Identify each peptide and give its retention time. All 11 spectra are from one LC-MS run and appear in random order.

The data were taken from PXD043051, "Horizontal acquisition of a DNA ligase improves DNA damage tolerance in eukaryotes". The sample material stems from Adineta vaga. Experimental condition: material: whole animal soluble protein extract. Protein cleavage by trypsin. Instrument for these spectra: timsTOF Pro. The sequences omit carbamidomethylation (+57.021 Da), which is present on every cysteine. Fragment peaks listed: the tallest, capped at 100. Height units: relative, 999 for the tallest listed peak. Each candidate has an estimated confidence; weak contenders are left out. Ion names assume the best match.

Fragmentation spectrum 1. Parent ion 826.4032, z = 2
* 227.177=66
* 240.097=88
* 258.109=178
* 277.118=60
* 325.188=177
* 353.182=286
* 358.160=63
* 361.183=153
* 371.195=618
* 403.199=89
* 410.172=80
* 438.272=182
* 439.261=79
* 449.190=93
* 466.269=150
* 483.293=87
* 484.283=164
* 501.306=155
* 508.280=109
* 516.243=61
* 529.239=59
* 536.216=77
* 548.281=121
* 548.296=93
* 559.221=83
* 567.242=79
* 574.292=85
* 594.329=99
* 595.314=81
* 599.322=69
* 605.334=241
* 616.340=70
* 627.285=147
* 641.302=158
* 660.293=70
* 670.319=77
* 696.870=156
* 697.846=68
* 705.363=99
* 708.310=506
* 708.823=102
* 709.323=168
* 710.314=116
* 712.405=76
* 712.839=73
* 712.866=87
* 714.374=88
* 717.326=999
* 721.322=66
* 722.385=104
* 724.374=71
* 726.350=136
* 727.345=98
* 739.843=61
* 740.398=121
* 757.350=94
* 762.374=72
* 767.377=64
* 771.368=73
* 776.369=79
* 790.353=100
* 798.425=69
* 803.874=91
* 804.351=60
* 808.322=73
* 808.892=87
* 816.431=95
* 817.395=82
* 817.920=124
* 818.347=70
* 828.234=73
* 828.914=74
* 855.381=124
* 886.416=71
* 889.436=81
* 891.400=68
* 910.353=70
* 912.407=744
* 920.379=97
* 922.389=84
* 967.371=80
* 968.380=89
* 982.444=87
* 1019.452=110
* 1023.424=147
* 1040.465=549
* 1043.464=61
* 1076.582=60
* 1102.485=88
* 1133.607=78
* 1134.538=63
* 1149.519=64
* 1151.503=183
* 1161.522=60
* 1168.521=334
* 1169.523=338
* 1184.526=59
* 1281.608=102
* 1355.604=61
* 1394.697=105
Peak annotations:
548.281 y(4)
708.310 y(5) +C
855.381 y(6) +F
912.407 y(7) +G
1040.465 y(8) +Q
1168.521 y(9) +Q
1281.608 y(10) +L
641.302 y(10)(2+)
1394.697 y(11) +L
697.846 y(11)(2+)
258.109 b(2) +EQ
371.195 b(3) +L
484.283 b(4) +L
740.398 b(6) +QQ
1023.424 y(8)-NH3
1151.503 y(9)-NH3
240.097 b(2)-H2O
353.182 b(3)-H2O
466.269 b(4)-H2O
594.329 b(5)-H2O
595.314 b(5)-NH3
722.385 b(6)-H2O
712.405 a(6)
817.395 precursor-H2O(2+)
483.293 internal-QLLQ
1169.523 y(9)+i
Best hit: EQLLQQGFCNWTK
Certainty: 0.99
Not ruled out: none
RT (min): 59.9

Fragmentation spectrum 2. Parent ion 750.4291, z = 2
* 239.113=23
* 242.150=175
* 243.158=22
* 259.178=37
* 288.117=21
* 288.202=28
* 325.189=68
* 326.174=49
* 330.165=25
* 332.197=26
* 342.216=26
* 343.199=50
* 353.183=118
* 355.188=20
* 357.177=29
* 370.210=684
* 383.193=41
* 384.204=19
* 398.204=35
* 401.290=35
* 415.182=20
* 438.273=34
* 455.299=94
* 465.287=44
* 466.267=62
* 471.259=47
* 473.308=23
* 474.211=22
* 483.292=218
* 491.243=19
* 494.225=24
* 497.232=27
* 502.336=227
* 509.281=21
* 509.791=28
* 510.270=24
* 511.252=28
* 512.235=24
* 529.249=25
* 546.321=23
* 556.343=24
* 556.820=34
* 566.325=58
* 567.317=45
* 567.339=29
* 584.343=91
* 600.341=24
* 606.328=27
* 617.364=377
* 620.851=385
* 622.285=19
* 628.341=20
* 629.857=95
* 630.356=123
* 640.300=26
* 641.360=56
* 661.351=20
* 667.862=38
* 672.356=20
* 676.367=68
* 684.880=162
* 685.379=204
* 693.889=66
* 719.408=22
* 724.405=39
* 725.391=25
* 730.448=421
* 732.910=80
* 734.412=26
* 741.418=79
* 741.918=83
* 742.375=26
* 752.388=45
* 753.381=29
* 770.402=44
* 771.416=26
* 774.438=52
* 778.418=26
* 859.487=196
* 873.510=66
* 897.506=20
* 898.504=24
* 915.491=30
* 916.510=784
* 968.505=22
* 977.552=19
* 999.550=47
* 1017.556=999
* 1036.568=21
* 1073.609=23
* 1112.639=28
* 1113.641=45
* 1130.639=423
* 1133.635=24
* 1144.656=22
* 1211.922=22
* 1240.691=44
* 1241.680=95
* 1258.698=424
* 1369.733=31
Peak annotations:
288.202 y(2) +LR
401.290 y(3) +I
502.336 y(4) +T
617.364 y(5) +D
730.448 y(6) +I
859.487 y(7) +E
916.510 y(8) +G
1017.556 y(9) +T
509.281 y(9)(2+)
1130.639 y(10) +L
1258.698 y(11) +Q
629.857 y(11)(2+)
693.889 y(12)(2+) +Q
242.150 b(2) +IQ
370.210 b(3) +Q
483.292 b(4) +L
584.343 b(5) +T
641.360 b(6) +G
770.402 b(7) +E
600.341 y(5)-NH3
898.504 y(8)-H2O
999.550 y(9)-H2O
1112.639 y(10)-H2O
556.820 y(10)-H2O(2+)
1240.691 y(11)-H2O
1241.680 y(11)-NH3
620.851 y(11)-H2O(2+)
1369.733 y(12)-NH3
684.880 y(12)-H2O(2+)
685.379 y(12)-NH3(2+)
353.183 b(3)-NH3
465.287 b(4)-H2O
466.267 b(4)-NH3
566.325 b(5)-H2O
567.317 b(5)-NH3
752.388 b(7)-H2O
753.381 b(7)-NH3
342.216 a(3)
455.299 a(4)
556.343 a(5)
741.418 precursor-H2O(2+)
741.918 precursor-NH3(2+)
288.117 internal-TGE
325.189 internal-QLT-H2O
330.165 internal-IDT
343.199 internal-QLT
415.182 internal-GEID
471.259 internal-QQLT
630.356 y(11)(2+)+i
Best hit: IQQLTGEIDTILR
Certainty: 0.99
Not ruled out: none
RT (min): 69.8

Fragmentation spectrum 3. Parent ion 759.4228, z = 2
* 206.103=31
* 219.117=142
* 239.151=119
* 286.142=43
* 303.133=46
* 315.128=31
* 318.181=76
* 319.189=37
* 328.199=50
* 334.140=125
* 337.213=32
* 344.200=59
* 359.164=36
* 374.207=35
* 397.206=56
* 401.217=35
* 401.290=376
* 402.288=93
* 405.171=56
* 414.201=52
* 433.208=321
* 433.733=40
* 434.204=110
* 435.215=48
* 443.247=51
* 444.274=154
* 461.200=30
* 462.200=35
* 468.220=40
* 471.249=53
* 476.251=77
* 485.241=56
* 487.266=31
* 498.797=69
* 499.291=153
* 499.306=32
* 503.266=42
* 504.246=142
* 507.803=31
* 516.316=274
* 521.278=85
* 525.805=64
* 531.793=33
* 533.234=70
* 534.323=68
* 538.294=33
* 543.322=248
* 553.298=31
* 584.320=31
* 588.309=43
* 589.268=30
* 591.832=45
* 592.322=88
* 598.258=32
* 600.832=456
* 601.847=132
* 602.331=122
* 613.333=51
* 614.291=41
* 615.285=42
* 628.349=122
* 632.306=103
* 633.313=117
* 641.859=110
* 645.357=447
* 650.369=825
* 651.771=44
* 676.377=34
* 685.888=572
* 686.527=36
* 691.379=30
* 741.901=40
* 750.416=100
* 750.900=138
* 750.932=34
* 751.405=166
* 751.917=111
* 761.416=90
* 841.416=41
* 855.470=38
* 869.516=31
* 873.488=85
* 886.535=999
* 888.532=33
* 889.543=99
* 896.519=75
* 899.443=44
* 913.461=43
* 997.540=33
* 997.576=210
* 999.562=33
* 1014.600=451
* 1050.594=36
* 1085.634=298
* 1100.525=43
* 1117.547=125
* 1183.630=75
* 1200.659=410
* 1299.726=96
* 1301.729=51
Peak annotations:
401.290 y(3) +LIR
516.316 y(4) +D
645.357 y(5) +E
886.535 y(7) +KL
1014.600 y(8) +Q
507.803 y(8)(2+)
1085.634 y(9) +A
543.322 y(9)(2+)
1200.659 y(10) +D
600.832 y(10)(2+)
1299.726 y(11) +V
650.369 y(11)(2+)
685.888 y(12)(2+) +A
219.117 b(2) +FA
318.181 b(3) +V
433.208 b(4) +D
504.246 b(5) +A
632.306 b(6) +Q
873.488 b(8) +KL
1117.547 b(10) +ED
499.291 y(4)-NH3
869.516 y(7)-NH3
997.576 y(8)-NH3
498.797 y(8)-H2O(2+)
534.323 y(9)-H2O(2+)
1183.630 y(10)-NH3
591.832 y(10)-H2O(2+)
592.322 y(10)-NH3(2+)
641.859 y(11)-NH3(2+)
614.291 b(6)-H2O
615.285 b(6)-NH3
855.470 b(8)-H2O
1100.525 b(10)-NH3
476.251 a(5)
750.416 precursor-H2O(2+)
750.900 precursor-NH3(2+)
286.142 internal-AVD
328.199 internal-AQK
414.201 internal-VDAQ
471.249 internal-LEDL
751.405 precursor-NH3(2+)+i
Best hit: FAVDAQKLEDLIR
Certainty: 0.99
Not ruled out: none
RT (min): 72.8

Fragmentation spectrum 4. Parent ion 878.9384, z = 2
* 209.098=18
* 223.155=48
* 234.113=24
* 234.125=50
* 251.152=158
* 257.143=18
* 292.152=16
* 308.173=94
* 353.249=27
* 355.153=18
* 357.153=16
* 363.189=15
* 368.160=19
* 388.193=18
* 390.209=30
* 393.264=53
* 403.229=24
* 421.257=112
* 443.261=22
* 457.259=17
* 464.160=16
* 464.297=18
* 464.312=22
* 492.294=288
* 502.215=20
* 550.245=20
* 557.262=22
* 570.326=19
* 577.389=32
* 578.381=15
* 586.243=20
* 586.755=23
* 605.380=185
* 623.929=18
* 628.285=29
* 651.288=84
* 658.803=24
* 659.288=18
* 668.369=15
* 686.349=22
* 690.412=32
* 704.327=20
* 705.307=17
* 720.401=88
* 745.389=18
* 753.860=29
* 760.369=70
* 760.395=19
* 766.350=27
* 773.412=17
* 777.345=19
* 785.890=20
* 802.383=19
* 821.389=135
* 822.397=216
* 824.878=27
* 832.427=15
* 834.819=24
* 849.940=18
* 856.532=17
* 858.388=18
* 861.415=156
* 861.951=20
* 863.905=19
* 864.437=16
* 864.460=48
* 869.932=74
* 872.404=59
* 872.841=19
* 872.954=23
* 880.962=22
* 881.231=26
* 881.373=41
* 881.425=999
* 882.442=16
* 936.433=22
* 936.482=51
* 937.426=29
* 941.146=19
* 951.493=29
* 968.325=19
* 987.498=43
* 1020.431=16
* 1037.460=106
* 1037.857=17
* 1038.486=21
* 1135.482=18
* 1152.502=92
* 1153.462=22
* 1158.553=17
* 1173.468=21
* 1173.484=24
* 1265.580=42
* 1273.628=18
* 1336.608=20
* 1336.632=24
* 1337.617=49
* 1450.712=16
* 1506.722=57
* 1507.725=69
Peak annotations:
390.209 y(3) +QSR
550.245 y(4) +C
651.288 y(5) +T
821.389 y(7) +GL
936.433 y(8) +D
1037.460 y(9) +T
1152.502 y(10) +D
1265.580 y(11) +I
1336.608 y(12) +A
1506.722 y(14) +GL
753.860 y(14)(2+)
822.397 y(15)(2+) +H
251.152 b(2) +LH
308.173 b(3) +G
421.257 b(4) +L
492.294 b(5) +A
605.380 b(6) +I
720.401 b(7) +D
936.482 b(9) +TD
1020.431 y(9)-NH3
1135.482 y(10)-NH3
223.155 a(2)
393.264 a(4)
464.297 a(5)
869.932 precursor-H2O(2+)
1507.725 y(14)+i
Best hit: LHGLAIDTDGLTCQSR
Certainty: 0.99
Not ruled out: none
RT (min): 46.8

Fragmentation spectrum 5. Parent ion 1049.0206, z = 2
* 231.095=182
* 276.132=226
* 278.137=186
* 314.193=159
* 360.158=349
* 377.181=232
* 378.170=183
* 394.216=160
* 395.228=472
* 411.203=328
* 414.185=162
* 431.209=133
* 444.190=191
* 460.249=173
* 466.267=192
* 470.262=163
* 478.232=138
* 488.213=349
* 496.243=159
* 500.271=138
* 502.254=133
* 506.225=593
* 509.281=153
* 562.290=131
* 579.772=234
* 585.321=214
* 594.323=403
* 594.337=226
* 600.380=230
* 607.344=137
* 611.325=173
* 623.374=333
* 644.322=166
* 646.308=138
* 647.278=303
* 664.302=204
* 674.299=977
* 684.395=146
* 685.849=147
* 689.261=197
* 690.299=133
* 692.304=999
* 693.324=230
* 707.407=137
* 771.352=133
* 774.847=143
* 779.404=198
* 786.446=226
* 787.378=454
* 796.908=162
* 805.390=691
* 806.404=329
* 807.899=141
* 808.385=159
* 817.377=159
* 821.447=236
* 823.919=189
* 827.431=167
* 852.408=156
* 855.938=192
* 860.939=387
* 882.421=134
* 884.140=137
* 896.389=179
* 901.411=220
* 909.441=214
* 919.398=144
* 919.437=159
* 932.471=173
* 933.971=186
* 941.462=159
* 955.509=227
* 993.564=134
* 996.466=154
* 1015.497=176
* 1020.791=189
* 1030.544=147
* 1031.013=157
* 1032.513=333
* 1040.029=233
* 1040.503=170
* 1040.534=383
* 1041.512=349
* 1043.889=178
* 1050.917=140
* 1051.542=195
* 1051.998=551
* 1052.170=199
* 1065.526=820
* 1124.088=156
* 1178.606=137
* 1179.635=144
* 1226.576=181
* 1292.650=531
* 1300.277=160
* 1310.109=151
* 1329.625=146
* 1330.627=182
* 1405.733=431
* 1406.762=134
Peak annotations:
395.228 y(3) +FTK
466.267 y(4) +A
594.323 y(5) +Q
707.407 y(6) +I
821.447 y(7) +N
1065.526 y(9) +ED
1178.606 y(10) +I
1292.650 y(11) +N
1405.733 y(12) +L
933.971 y(15)(2+) +FQW
231.095 b(2) +ET
378.170 b(3) +F
506.225 b(4) +Q
692.304 b(5) +W
805.390 b(6) +L
919.437 b(7) +N
1032.513 b(8) +I
360.158 b(3)-H2O
488.213 b(4)-H2O
674.299 b(5)-H2O
787.378 b(6)-H2O
901.411 b(7)-H2O
1015.497 b(8)-NH3
478.232 a(4)
1040.029 precursor-H2O(2+)
1040.503 precursor-NH3(2+)
276.132 internal-FQ
377.181 internal-TFQ
470.262 internal-LNIE
1040.534 precursor-H2O(2+)+i
Best hit: ETFQWLNIEDNIQAFTK
Certainty: 0.99
Not ruled out: none
RT (min): 92.8

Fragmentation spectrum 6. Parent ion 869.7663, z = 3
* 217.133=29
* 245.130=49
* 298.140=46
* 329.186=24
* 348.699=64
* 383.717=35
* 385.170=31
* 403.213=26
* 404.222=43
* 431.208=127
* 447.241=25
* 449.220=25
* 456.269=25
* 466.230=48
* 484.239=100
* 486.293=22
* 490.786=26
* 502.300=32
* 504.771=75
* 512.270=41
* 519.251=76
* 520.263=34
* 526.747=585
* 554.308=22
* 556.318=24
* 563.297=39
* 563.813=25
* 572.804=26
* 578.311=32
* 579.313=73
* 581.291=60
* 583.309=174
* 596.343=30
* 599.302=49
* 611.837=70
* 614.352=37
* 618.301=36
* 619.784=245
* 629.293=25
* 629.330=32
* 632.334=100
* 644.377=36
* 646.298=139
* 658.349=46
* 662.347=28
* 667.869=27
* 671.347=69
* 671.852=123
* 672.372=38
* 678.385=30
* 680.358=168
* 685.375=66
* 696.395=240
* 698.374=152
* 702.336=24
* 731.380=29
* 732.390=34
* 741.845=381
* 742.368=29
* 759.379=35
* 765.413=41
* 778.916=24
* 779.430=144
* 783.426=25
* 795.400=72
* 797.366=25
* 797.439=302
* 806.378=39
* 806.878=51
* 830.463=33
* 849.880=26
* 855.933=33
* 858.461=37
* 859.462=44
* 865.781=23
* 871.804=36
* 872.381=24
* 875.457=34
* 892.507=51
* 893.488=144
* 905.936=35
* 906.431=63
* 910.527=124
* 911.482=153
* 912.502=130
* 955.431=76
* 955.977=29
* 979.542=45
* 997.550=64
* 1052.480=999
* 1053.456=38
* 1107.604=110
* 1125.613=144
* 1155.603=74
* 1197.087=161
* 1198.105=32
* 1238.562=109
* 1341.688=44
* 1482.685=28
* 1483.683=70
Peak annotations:
404.222 y(3) +QTR
519.251 y(4) +D
632.334 y(5) +L
795.400 y(6) +Y
955.431 y(7) +C
1052.480 y(8) +P
526.747 y(8)(2+)
1238.562 y(9) +W
619.784 y(9)(2+)
1482.685 y(11) +PF
741.845 y(11)(2+)
905.936 y(14)(2+) +ISQ
1197.087 y(20)(2+)
512.270 b(5)
599.302 b(6) +S
698.374 b(7) +V
797.439 b(8) +V
910.527 b(9) +I
997.550 b(10) +S
1125.613 b(11) +Q
797.366 y(12)-NH3(2+)
581.291 b(6)-H2O
680.358 b(7)-H2O
779.430 b(8)-H2O
892.507 b(9)-H2O
979.542 b(10)-H2O
1107.604 b(11)-H2O
217.133 internal-PF-CO
245.130 internal-PF
298.140 internal-PEA
385.170 internal-PEAS
431.208 internal-PFW
484.239 internal-PEASV
583.309 internal-PEASVV
906.431 y(14)(2+)+i
Best hit: TLPEASVVISQPFWPCYLDQTR
Certainty: 0.99
Not ruled out: none
RT (min): 91.0

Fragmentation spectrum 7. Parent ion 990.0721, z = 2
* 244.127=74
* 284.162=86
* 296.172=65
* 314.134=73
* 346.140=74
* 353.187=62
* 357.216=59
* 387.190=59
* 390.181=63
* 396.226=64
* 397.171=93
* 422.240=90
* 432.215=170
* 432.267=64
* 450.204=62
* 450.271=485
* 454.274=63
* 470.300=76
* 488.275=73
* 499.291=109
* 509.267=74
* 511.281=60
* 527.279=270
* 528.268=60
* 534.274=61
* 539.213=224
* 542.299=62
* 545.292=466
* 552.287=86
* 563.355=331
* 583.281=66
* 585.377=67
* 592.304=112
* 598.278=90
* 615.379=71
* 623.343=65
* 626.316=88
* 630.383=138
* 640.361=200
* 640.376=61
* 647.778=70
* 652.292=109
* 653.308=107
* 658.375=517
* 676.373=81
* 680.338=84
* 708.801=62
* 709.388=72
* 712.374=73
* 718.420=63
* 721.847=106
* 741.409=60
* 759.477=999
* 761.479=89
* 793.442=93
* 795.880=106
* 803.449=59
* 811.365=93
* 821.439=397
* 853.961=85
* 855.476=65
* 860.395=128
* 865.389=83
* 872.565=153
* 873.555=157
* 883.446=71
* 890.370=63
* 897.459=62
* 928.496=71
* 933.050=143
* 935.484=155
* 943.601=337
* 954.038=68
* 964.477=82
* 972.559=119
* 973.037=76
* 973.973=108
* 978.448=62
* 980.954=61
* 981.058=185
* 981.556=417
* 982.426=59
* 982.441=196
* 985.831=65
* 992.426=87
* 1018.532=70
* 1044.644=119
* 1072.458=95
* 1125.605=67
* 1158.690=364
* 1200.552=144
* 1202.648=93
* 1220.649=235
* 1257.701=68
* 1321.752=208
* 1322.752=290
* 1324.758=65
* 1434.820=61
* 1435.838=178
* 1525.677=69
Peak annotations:
450.271 y(4)
563.355 y(5) +I
759.477 y(7) +PV
872.565 y(8) +L
943.601 y(9) +A
1044.644 y(10) +T
1158.690 y(11) +N
1321.752 y(12) +Y
1434.820 y(13) +I
244.127 b(2) +DK
545.292 b(5) +TTV
658.375 b(6) +I
821.439 b(7) +Y
935.484 b(8) +N
1220.649 b(11) +TAL
527.279 b(5)-H2O
528.268 b(5)-NH3
640.361 b(6)-H2O
1202.648 b(11)-H2O
630.383 a(6)
793.442 a(7)
981.058 precursor-H2O(2+)
981.556 precursor-NH3(2+)
1322.752 y(12)+i
Best hit: DKTTVIYNTALPVIFGVK
Certainty: 0.99
Not ruled out: none
RT (min): 84.7

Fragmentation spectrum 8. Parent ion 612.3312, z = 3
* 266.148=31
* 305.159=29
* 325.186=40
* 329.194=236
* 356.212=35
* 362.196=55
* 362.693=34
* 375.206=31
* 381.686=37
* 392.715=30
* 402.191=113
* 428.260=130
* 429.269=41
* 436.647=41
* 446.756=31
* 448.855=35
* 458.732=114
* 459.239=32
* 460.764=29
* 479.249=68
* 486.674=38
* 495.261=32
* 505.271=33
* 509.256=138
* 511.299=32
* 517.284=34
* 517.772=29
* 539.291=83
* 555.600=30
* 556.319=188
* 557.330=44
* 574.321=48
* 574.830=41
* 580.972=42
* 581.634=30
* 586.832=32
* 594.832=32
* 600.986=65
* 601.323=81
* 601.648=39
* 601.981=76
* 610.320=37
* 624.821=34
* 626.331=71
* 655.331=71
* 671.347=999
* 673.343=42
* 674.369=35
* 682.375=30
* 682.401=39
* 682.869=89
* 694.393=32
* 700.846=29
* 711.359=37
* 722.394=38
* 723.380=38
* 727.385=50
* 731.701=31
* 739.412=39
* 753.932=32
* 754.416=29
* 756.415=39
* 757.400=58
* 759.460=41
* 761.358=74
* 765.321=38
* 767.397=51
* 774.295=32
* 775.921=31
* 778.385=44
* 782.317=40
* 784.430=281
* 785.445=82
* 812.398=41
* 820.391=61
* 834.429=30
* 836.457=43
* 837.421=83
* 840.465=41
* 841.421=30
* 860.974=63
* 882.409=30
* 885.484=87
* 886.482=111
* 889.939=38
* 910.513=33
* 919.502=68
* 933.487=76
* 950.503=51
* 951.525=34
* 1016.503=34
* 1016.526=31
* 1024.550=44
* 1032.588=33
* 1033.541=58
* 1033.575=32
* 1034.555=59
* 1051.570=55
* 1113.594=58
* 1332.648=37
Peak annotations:
329.194 y(3) +GPR
428.260 y(4) +V
556.319 y(5) +Q
671.347 y(6) +D
784.430 y(7) +I
392.715 y(7)(2+)
885.484 y(8) +T
1113.594 y(10) +DL
682.375 y(12)(2+) +HL
860.974 y(15)(2+) +PLF
325.186 b(3) +NPL
305.159 b(5)(2+) +FH
722.394 b(6) +L
837.421 b(7) +D
950.503 b(8) +L
1051.570 b(9) +T
539.291 y(5)-NH3
767.397 y(7)-NH3
820.391 b(7)-NH3
933.487 b(8)-NH3
1033.541 b(9)-H2O
517.284 b(9)-H2O(2+)
517.772 b(9)-NH3(2+)
574.321 b(10)-NH3(2+)
511.299 internal-LFHL
723.380 internal-PLFHLD
Best hit: NPLFHLDLTIDQVGPR
Certainty: 0.99
Not ruled out: none
RT (min): 76.4

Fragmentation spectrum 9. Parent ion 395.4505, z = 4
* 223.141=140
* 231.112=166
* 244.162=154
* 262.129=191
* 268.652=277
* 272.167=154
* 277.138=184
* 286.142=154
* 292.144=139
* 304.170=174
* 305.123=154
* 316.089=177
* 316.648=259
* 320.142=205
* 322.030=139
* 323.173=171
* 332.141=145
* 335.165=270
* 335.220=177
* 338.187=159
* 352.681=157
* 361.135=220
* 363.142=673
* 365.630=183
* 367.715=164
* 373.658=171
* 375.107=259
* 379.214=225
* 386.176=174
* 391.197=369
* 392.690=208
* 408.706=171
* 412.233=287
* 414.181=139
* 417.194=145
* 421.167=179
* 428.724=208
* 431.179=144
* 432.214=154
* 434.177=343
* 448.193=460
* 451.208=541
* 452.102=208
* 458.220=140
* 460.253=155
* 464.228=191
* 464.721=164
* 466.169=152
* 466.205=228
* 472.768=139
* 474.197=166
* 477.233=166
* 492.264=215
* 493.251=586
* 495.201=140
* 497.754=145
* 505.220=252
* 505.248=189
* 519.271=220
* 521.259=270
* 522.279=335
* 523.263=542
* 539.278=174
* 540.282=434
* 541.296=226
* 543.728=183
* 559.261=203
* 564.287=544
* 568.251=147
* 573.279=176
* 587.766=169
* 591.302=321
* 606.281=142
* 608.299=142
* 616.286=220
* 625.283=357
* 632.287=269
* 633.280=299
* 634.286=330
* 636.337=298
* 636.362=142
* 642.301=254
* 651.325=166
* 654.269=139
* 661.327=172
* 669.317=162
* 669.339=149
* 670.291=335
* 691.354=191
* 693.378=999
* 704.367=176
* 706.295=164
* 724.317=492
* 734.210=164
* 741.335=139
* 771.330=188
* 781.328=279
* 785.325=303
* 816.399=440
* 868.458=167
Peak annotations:
412.233 y(4)
540.282 y(5) +Q
669.339 y(6) +E
335.165 y(6)(2+)
816.399 y(7) +F
408.706 y(7)(2+)
669.317 y(12)(2+)
379.214 b(3) +LQH
493.251 b(4) +N
564.287 b(5) +A
523.263 y(5)-NH3
651.325 y(6)-H2O
464.228 y(8)-NH3(2+)
391.197 precursor-NH3(4+)
Best hit: LQHNAAQFEQHAGK
Certainty: 0.99
Not ruled out: none
RT (min): 8.0

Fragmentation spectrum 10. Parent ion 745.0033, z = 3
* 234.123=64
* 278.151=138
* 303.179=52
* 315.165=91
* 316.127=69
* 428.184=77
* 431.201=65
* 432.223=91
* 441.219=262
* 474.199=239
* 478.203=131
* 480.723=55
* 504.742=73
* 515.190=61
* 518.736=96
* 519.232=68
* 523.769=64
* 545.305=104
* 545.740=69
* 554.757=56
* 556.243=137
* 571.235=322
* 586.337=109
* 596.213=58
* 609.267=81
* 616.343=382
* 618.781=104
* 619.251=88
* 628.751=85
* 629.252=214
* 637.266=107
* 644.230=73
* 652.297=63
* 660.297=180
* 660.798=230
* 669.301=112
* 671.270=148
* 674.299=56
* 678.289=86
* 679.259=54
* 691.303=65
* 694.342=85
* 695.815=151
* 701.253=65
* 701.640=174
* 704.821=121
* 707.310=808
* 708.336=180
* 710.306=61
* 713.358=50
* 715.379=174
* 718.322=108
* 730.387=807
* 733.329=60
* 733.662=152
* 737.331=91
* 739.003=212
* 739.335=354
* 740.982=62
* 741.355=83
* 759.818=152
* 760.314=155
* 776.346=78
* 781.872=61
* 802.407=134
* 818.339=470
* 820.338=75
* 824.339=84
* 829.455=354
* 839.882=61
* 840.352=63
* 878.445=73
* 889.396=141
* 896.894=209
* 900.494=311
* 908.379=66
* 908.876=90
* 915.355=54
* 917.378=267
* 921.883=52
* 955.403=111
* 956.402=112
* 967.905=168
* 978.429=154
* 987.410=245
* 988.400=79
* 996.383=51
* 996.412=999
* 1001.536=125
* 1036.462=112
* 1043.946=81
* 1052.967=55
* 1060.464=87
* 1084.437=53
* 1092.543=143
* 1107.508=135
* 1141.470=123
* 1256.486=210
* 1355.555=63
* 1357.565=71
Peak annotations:
278.151 y(2) +MK
441.219 y(3) +Y
556.243 y(4) +D
671.270 y(5) +D
818.339 y(6) +F
955.403 y(7) +H
478.203 y(7)(2+)
1084.437 y(8) +E
1141.470 y(9) +G
571.235 y(9)(2+)
1256.486 y(10) +D
628.751 y(10)(2+)
1355.555 y(11) +V
678.289 y(11)(2+)
759.818 y(12)(2+) +Y
824.339 y(13)(2+) +E
917.378 y(14)(2+) +W
967.905 y(15)(2+) +T
996.412 y(16)(2+) +G
1060.464 y(17)(2+) +K
707.310 y(17)(3+)
586.337 b(5)
715.379 b(6) +E
878.445 b(7) +Y
1092.543 b(9) +VD
708.336 b(12)(2+) +GEH
781.872 b(13)(2+) +F
896.894 b(15)(2+) +DD
978.429 b(16)(2+) +Y
1043.946 b(17)(2+) +M
908.379 y(14)-H2O(2+)
908.876 y(14)-NH3(2+)
987.410 y(16)-H2O(2+)
739.003 precursor-H2O(3+)
739.335 precursor-NH3(3+)
474.199 internal-GTWE
515.190 internal-HFDD
760.314 y(12)(2+)+i
956.402 y(7)+i
Best hit: LKGTWEYVDGEHFDDYMK
Certainty: 0.99
Not ruled out: none
RT (min): 58.8

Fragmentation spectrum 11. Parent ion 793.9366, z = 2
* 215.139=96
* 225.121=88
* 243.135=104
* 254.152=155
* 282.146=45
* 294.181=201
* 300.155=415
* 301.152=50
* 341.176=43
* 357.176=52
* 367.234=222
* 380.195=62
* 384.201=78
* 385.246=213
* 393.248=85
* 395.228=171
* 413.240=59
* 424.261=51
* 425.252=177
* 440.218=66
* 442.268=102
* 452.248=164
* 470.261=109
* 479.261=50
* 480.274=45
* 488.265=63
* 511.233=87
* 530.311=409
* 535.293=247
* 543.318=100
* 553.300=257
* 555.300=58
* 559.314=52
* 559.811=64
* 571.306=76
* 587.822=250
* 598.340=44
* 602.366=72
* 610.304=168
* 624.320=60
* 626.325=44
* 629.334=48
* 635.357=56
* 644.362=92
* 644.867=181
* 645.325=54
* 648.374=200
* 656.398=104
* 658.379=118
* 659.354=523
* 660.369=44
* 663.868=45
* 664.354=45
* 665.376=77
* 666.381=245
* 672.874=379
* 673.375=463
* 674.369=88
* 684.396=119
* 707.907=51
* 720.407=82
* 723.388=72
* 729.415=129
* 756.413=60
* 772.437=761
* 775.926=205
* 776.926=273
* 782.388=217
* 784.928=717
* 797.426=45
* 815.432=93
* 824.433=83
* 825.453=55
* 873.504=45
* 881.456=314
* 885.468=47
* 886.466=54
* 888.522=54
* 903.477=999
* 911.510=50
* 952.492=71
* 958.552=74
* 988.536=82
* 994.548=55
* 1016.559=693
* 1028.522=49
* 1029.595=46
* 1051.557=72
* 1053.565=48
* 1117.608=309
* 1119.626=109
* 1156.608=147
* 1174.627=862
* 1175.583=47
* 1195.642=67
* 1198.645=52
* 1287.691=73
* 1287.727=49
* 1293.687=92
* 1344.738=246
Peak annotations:
294.181 y(2) +FK
393.248 y(3) +V
530.311 y(4) +H
659.354 y(5) +E
772.437 y(6) +L
903.477 y(7) +M
452.248 y(7)(2+)
1016.559 y(8) +L
1117.608 y(9) +T
559.314 y(9)(2+)
1174.627 y(10) +G
587.822 y(10)(2+)
1287.727 y(11) +L
644.362 y(11)(2+)
1344.738 y(12) +G
672.874 y(12)(2+)
729.415 y(13)(2+) +L
243.135 b(2) +EL
300.155 b(3) +G
413.240 b(4) +L
470.261 b(5) +G
571.306 b(6) +T
684.396 b(7) +L
815.432 b(8) +M
1293.687 b(12)
885.468 y(7)-H2O
886.466 y(7)-NH3
1156.608 y(10)-H2O
635.357 y(11)-H2O(2+)
663.868 y(12)-H2O(2+)
664.354 y(12)-NH3(2+)
720.407 y(13)-H2O(2+)
225.121 b(2)-H2O
282.146 b(3)-H2O
395.228 b(4)-H2O
553.300 b(6)-H2O
666.381 b(7)-H2O
797.426 b(8)-H2O
215.139 a(2)
385.246 a(4)
442.268 a(5)
543.318 a(6)
656.398 a(7)
784.928 precursor-H2O(2+)
380.195 internal-LEH
384.201 internal-HVF
479.261 internal-LEHV
511.233 internal-MLEH
559.811 y(9)(2+)+i
673.375 y(12)(2+)+i
Best hit: ELGLGTLMLEHVFK
Certainty: 0.99
Not ruled out: none
RT (min): 81.7